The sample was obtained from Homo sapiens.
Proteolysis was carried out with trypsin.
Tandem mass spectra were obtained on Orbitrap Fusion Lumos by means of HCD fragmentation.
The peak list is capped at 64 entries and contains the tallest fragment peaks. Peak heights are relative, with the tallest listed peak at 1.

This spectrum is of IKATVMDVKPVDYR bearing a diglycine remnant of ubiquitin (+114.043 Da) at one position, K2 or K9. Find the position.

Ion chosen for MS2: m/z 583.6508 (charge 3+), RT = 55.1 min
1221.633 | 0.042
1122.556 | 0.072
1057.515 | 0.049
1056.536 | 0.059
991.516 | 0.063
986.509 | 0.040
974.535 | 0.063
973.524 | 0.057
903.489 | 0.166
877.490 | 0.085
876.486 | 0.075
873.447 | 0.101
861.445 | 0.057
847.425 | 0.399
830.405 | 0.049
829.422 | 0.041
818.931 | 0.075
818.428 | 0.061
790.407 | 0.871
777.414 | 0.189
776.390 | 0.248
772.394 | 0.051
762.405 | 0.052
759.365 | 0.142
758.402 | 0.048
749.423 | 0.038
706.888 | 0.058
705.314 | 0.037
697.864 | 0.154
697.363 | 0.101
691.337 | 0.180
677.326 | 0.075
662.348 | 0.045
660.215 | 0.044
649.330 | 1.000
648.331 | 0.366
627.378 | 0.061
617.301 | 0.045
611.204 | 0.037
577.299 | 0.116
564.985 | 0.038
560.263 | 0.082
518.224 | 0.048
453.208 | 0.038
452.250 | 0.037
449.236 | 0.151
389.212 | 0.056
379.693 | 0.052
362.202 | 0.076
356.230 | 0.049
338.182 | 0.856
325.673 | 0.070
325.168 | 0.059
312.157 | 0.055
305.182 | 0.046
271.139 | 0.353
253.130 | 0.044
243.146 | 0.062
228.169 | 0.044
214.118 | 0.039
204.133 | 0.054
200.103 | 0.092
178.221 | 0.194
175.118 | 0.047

The residue carrying it is K2: IK(+114.04)ATVMDVKPVDYR. Putting the modification on K2 matches y12++ at 697.363, y6 at 777.414 and y7 at 876.486; putting it on K9 does not.

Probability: 99%
What each peak is: 175.12: y1 | 312.16: int(PVD) | 325.17: y5++ | 338.18: y2 | 356.23: b2 | 389.21: y6++ | 453.21: y3 | 627.38: b5 | 649.33: y5 | 697.36: y12++ | 697.86: b12-NH3++ | 777.41: y6 | 818.43: y13++ | 818.93: y13++ isotope | 873.45: b7 | 876.49: y7 | 991.52: y8 | 1122.56: y9 | 1221.63: y10